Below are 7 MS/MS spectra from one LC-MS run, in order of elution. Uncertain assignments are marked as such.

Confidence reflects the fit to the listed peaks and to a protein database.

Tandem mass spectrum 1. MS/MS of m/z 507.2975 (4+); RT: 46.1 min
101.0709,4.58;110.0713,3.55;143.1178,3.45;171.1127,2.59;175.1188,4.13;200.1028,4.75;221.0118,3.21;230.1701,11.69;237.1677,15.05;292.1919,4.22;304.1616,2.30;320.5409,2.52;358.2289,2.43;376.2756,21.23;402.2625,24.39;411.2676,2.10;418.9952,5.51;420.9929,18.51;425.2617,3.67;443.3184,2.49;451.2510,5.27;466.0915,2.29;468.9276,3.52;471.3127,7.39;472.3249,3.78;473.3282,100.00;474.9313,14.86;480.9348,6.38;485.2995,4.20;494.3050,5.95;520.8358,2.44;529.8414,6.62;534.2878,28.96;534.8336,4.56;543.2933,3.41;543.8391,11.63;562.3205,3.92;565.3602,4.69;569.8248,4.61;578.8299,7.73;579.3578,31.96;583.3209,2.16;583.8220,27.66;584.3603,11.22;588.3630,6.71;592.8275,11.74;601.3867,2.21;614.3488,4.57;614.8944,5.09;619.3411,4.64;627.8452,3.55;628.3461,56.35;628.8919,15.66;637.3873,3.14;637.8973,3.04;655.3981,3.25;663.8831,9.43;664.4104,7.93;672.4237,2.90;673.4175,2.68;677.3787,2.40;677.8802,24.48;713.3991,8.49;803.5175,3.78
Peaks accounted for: 101.0709 = imm. Q, 143.1178 = int(VA-CO), 171.1127 = int(VA), 200.1028 = int(AQ), 230.1701 = whole tag, 237.1677 = y2^2, 376.2756 = y1, 402.2625 = b3-H3PO4^2, 451.2510 = b3^2, 473.3282 = y2, 494.3050 = b5-H3PO4^2, 534.2878 = b5-H2O^2, 543.2933 = b5^2, 543.8391 = b6-H3PO4^2, 579.3578 = b7-H3PO4^2, 583.8220 = b6-H2O^2, 584.3603 = y3-NH3, 592.8275 = b6^2, 601.3867 = y3, 619.3411 = b7-H2O^2, 628.3461 = b7^2, 628.8919 = b8-H3PO4^2, 655.3981 = y4-NH3, 664.4104 = b9-H3PO4^2, 672.4237 = y4, 677.8802 = b8^2, 713.3991 = b9^2, 803.5175 = b3-H3PO4
Best match: [TMT6plex]-FK[TMT6plex]S[Phospho]PSVAVAQPK[TMT6plex] (98%)
Mass error: -1.2 ppm; Matched intensity: 72%; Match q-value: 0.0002; Organism: Mus musculus

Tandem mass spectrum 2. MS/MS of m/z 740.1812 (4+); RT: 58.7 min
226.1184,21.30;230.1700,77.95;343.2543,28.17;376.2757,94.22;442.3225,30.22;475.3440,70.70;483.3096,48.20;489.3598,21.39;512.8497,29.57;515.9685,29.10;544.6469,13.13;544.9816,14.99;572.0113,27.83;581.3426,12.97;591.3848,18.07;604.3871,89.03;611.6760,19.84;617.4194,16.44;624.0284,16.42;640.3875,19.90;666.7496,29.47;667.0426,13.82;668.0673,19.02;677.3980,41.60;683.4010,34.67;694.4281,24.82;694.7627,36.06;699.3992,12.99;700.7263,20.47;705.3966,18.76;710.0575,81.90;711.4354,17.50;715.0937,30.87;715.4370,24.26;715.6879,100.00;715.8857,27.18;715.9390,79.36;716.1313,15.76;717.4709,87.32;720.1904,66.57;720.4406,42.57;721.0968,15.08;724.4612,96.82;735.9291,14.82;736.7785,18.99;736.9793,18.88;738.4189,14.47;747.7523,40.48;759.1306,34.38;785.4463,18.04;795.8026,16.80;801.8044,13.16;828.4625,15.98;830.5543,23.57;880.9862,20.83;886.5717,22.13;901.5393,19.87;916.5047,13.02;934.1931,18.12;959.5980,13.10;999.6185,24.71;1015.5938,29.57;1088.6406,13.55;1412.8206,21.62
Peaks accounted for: 226.1184 = int(PQ), 230.1700 = whole tag, 343.2543 = b1, 376.2757 = y1, 442.3225 = b2, 475.3440 = y2, 512.8497 = b5^2, 515.9685 = b9^3, 581.3426 = b11^3, 604.3871 = y3, 624.0284 = b12^3, 667.0426 = b13^3, 710.0575 = b14^3, 715.6879 = parent-H3PO4^4, 715.9390 = parent-H3PO4^4 isotope, 717.4709 = y4, 724.4612 = b9-H3PO4^2, 735.9291 = parent-NH3^4, 747.7523 = b15^3, 785.4463 = b16^3, 828.4625 = b17^3, 830.5543 = y5, 959.5980 = y6, 1015.5938 = b14-H3PO4^2, 1088.6406 = y7, 1412.8206 = y10
Best match: [TMT6plex]-IVPQK[TMT6plex]PSRT[Phospho]PVQEEIIEVK[TMT6plex] (80%) or [TMT6plex]-IVPQK[TMT6plex]PS[Phospho]RTPVQEEIIEVK[TMT6plex] (20%)
Organism: Mus musculus

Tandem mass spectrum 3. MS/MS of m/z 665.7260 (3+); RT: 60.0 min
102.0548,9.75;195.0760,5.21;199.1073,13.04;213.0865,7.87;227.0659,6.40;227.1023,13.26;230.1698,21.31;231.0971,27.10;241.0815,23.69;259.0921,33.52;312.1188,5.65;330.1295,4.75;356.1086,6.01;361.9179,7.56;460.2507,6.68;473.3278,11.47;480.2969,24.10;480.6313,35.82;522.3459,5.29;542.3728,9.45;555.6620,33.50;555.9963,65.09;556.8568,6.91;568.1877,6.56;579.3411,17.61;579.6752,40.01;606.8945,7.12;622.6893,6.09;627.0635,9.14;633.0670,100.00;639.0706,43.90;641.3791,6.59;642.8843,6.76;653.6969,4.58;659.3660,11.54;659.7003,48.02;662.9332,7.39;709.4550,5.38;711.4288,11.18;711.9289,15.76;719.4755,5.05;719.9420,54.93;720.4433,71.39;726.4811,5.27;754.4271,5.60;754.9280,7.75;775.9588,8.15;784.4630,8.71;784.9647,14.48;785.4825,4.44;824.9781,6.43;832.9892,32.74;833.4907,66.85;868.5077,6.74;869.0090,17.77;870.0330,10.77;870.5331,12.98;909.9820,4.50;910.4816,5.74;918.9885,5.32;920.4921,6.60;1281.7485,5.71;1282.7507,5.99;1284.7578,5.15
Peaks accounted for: 102.0548 = imm. E, 230.1698 = whole tag, 460.2507 = y4, 522.3459 = b5^2, 556.8568 = b6-H3PO4^2, 633.0670 = parent-H3PO4^3, 662.9332 = b8-H3PO4^2, 711.9289 = b8^2, 719.4755 = b9-H3PO4^2, 785.4825 = y7
Best match: [TMT6plex]-IIK[TMT6plex]TES[Phospho]LVIPSTR (90%)
Mass error: -1.1 ppm; Matched intensity: 16%; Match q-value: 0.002; Organism: Mus musculus

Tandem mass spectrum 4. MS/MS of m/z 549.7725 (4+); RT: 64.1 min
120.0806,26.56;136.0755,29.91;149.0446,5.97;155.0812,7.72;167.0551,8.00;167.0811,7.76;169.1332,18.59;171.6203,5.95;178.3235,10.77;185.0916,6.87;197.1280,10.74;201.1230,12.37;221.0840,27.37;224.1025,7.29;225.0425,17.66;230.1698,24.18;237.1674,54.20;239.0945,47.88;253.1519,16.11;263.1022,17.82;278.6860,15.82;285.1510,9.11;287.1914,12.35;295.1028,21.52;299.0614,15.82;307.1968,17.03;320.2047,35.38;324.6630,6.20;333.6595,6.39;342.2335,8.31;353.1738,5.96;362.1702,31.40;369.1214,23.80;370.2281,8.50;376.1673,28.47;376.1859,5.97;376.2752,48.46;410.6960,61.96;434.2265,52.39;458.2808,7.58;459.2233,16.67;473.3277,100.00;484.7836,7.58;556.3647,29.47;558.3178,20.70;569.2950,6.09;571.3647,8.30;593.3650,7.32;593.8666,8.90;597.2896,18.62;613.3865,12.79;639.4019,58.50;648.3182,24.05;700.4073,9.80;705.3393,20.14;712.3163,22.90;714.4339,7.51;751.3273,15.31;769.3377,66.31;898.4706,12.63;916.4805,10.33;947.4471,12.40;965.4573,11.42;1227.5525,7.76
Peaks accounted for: 120.0806 = imm. F, 136.0755 = imm. Y, 155.0812 = int(GP), 169.1332 = int(PV-CO), 197.1280 = int(PV), 230.1698 = whole tag, 237.1674 = y2^2, 263.1022 = int(FD), 278.6860 = y3-H3PO4^2, 287.1914 = b1, 362.1702 = int(VFD), 370.2281 = b2-CH4SO, 376.1859 = int(FDL), 376.2752 = y1, 434.2265 = b2, 459.2233 = int(PVFD), 473.3277 = y2, 556.3647 = y3-H3PO4, 569.2950 = a3, 597.2896 = b3, 648.3182 = b4-CH4SO, 705.3393 = b5-CH4SO, 712.3163 = b4, 751.3273 = b5-H2O, 769.3377 = b5, 947.4471 = b7-H2O, 965.4573 = b7, 1227.5525 = b9
Best match: [TMT6plex]-GM[Oxidation]YDGPVFDLTTT[Phospho]PK[TMT6plex] (98%)
Mass error: -0.8 ppm; Matched intensity: 55%; Organism: Mus musculus

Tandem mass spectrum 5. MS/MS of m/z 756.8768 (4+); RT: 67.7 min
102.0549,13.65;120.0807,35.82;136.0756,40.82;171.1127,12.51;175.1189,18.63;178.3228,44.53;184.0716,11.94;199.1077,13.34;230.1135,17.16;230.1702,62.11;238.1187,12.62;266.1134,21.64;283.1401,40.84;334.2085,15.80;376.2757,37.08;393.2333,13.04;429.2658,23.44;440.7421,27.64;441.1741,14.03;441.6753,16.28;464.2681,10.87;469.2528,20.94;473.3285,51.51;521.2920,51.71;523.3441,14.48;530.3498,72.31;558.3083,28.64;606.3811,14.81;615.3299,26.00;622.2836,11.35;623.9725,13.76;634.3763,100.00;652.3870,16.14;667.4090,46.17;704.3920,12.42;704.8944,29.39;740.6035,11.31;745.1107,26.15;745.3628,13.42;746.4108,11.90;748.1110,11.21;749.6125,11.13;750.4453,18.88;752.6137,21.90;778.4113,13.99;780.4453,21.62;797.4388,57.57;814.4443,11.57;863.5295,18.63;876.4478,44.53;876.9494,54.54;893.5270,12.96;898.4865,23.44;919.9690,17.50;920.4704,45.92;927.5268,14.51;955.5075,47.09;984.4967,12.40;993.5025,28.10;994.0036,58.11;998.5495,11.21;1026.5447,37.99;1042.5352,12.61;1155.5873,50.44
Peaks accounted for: 102.0549 = imm. E, 120.0807 = imm. F, 136.0756 = imm. Y, 171.1127 = int(PT-CO), 199.1077 = int(PT), 230.1135 = int(TGA), 230.1702 = whole tag, 334.2085 = y4^2, 376.2757 = y1, 393.2333 = b1, 464.2681 = y6^2, 473.3285 = y2, 521.2920 = b2, 530.3498 = y3, 606.3811 = a3, 623.9725 = y14^3, 634.3763 = b3, 667.4090 = y4, 750.4453 = y5-CH4SO, 752.6137 = parent-NH3^4, 797.4388 = b4, 814.4443 = y5, 863.5295 = y6-CH4SO, 898.4865 = b5, 927.5268 = y6, 955.5075 = b6, 998.5495 = a7, 1026.5447 = b7, 1155.5873 = b8
Best match: [TMT6plex]-YQLYTGAEPTTS[Phospho]EFTVLM[Oxidation]HGPK[TMT6plex] (45%) or [TMT6plex]-YQLYTGAEPTT[Phospho]SEFTVLM[Oxidation]HGPK[TMT6plex] (20%) or [TMT6plex]-YQLYTGAEPTTSEFT[Phospho]VLM[Oxidation]HGPK[TMT6plex] (20%) or [TMT6plex]-YQLYTGAEPT[Phospho]TSEFTVLM[Oxidation]HGPK[TMT6plex] (15%)
Organism: Mus musculus

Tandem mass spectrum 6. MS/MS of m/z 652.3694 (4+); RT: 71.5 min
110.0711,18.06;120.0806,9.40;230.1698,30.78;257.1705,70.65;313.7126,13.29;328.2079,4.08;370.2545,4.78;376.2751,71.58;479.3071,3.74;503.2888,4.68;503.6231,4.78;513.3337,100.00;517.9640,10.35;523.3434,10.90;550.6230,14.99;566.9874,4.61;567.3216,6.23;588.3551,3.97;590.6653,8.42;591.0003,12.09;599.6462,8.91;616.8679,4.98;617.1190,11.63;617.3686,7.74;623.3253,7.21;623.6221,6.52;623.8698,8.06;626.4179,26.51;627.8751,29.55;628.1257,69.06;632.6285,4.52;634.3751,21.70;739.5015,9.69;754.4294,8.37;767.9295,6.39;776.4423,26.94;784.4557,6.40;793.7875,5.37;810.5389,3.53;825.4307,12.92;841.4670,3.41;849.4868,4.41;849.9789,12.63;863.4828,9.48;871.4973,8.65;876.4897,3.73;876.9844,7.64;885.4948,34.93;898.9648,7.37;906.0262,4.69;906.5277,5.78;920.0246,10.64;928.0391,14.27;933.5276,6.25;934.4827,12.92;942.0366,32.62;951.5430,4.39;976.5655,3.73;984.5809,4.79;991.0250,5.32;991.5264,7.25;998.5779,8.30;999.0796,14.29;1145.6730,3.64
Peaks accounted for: 110.0711 = imm. H, 120.0806 = imm. F, 230.1698 = whole tag, 257.1705 = y2^2, 313.7126 = y3^2, 328.2079 = b4-H3PO4^2, 370.2545 = y4^2, 376.2751 = y1, 479.3071 = y6^2, 513.3337 = y2, 550.6230 = b12^3, 599.6462 = b13^3, 623.3253 = b14^3, 626.4179 = y3, 627.8751 = parent-H3PO4^4, 628.1257 = parent-H3PO4^4 isotope, 634.3751 = y9-H2O^2, 739.5015 = y4, 776.4423 = b12-H3PO4^2, 810.5389 = y5, 825.4307 = b12^2, 849.9789 = b13-H3PO4^2, 885.4948 = b14-H3PO4^2, 898.9648 = b13^2, 934.4827 = b14^2, 942.0366 = b15-H3PO4^2, 991.0250 = b15^2, 991.5264 = b15^2 isotope, 998.5779 = b16-H3PO4^2, 999.0796 = b16-H3PO4^2 isotope
Best match: [TMT6plex]-RVTS[Phospho]IADRLNVDFALIHK[TMT6plex] (65%) or [TMT6plex]-RVT[Phospho]SIADRLNVDFALIHK[TMT6plex] (25%)

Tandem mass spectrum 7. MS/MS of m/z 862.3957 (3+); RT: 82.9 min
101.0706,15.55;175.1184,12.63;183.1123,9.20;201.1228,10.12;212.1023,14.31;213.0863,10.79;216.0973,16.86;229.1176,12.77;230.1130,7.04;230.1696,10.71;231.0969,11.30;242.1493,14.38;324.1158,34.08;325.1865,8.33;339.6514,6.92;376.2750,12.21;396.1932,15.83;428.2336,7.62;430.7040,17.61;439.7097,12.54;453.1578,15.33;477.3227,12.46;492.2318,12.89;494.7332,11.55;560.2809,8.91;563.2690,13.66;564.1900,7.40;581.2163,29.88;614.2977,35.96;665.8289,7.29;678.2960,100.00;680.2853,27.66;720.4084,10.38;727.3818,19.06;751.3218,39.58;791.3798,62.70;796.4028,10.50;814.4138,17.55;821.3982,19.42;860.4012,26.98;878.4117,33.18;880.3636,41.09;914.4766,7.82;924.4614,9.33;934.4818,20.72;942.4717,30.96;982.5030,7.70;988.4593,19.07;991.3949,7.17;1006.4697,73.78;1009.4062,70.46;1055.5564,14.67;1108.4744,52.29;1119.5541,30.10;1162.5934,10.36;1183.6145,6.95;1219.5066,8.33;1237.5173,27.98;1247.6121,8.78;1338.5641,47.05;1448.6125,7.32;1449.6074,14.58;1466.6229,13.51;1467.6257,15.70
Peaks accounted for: 101.0706 = imm. Q, 175.1184 = y1, 183.1123 = int(LS-H2O), 201.1228 = int(LS), 212.1023 = int(QT-H2O), 213.0863 = int(TE-H2O), 216.0973 = int(SQ), 229.1176 = int(DL), 230.1130 = int(QT), 230.1696 = whole tag, 231.0969 = int(TE), 242.1493 = int(QL), 324.1158 = y2, 428.2336 = b2-CH4SO, 453.1578 = y3, 492.2318 = b2, 563.2690 = b3, 564.1900 = y4-NH3, 581.2163 = y4, 614.2977 = b4-CH4SO, 678.2960 = b4, 680.2853 = y5, 727.3818 = b5-CH4SO, 751.3218 = y6, 791.3798 = b5, 814.4138 = b6-CH4SO, 860.4012 = b6-H2O, 878.4117 = b6, 880.3636 = y7, 942.4717 = b7-CH4SO, 988.4593 = b7-H2O, 991.3949 = y8-H2O, 1006.4697 = b7, 1009.4062 = y8, 1055.5564 = b8-CH4SO, 1108.4744 = y9, 1119.5541 = b8, 1183.6145 = b9-CH4SO, 1219.5066 = y10-H2O, 1237.5173 = y10, 1247.6121 = b9, 1338.5641 = y11, 1448.6125 = y12-H2O, 1449.6074 = y12-NH3, 1466.6229 = y12, 1467.6257 = y12 isotope
Best match: [TMT6plex]-M[Oxidation]DADLSQLQTEVEEAVQEC[Methylthio]R (99%)
Mass error: -0.2 ppm; Matched intensity: 84%; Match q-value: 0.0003; Organism: Mus musculus

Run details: Taxon: Mus musculus. Sample details: strain: C57BL/6J; material: quadriceps muscle; extract: TiO2 phosphopeptide enrichment (acetyl-lysine flow-through); sex: female; mixed groups: young, aged, aged + Corylin, pooled reference. The digest was prepared with trypsin. Source instrument: Orbitrap Fusion Lumos.